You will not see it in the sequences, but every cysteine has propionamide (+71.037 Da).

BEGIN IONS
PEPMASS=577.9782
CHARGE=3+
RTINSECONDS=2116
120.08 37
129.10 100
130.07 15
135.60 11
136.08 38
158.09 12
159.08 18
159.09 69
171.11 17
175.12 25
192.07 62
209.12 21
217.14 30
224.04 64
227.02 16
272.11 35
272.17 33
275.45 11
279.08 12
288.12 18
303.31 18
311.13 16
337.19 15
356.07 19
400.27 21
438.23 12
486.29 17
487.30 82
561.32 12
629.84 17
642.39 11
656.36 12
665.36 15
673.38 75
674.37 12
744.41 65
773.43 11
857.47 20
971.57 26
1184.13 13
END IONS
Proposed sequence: LGLKETQSMAWSKPR
Estimated confidence: 99%
Elemental formula: C76H126N22O22S | Precursor error: -0.6 ppm | Share of listed intensity explained: 41% | Bond coverage: 9 of 14 | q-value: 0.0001 | Organism: Mus musculus | Measured neutral mass: 1730.913 Da | Order not shown by the fragments: L1-G2, L3-T6, Q7-S8
Interpreted peaks: [(158.09, "y1-NH3"), (159.09, "immonium W"), (171.11, "b2"), (175.12, "y1"), (272.17, "y2"), (337.19, "y5++"), (400.27, "y3"), (438.23, "y7++"), (487.30, "y4"), (642.39, "b6"), (656.36, "y5-NH3"), (673.38, "y5"), (744.41, "y6"), (857.47, "b8")]

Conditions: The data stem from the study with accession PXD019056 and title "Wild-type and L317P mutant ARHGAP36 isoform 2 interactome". The sample derives from Mus musculus. The sample: strain: NIH-3T3; material: fibroblast cells; treatment: retroviral transduction of ARHGAP36-LAP; time: 24 hours after transduction; medium: DMEM with 10% calf serum; extract: LAP tandem affinity purification (anti-GFP and S-protein beads), on-bead digest. The peptides come from proteins digested with trypsin.